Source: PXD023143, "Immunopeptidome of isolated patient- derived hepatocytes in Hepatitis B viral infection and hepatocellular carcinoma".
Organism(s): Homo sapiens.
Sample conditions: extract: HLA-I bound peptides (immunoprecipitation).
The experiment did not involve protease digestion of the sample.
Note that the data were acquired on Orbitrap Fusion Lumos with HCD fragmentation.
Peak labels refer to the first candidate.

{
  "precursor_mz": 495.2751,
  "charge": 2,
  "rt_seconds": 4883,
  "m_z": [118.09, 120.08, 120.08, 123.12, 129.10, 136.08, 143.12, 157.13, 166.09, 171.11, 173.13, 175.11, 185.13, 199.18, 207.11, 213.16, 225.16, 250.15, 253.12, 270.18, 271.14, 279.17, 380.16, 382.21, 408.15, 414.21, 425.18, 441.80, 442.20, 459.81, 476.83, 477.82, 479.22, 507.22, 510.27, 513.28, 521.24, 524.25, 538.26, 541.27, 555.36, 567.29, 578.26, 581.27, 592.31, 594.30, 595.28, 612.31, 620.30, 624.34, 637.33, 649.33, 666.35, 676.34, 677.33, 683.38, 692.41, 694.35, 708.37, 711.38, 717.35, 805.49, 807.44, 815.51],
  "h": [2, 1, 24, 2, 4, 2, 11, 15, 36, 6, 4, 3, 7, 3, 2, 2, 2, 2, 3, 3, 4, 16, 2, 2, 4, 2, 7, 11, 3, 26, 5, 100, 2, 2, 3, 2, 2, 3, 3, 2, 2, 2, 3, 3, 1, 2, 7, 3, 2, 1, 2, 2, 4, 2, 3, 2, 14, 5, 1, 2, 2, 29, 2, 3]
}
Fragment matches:
166.09	y1
120.08	imm(F)
279.17	y2
143.12	a2
595.28	b7-17
171.11	b2
694.35	b8-17
271.14	internal VGN
612.31	b7
270.18	b3
538.26	b6-17
683.38	a8
711.38	b8
807.44	b9-17
594.30	b7-18
Best candidate: GIVGNNGVLF (99%)
Mods: none
Mass error: +1.5 ppm
Matched intensity: 29%
Source protein: Methylcrotonoyl-CoA carboxylase beta chain, mitochondrial (MCCC2, Q9HCC0)
Location: 368-377
Species: Homo sapiens
Observed mass: 988.536 Da
Order not fixed by the main ion series: G1-I2, G4-G7